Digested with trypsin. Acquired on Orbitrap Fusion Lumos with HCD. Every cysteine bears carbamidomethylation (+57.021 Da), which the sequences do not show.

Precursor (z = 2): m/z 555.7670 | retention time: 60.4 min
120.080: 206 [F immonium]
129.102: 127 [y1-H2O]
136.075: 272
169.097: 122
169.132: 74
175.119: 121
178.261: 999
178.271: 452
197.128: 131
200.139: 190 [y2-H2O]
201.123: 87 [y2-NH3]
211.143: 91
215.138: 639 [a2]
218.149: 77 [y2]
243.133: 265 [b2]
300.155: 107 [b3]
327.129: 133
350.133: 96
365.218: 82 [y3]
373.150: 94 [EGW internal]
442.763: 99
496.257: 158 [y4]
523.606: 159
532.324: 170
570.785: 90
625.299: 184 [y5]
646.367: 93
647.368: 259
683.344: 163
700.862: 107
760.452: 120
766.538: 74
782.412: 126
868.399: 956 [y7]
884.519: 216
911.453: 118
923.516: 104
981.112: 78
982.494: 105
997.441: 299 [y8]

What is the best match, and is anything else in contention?
LEGWEMFAK (confidence 99%)

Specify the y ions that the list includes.
y2, y3, y4, y5, y7 and y8.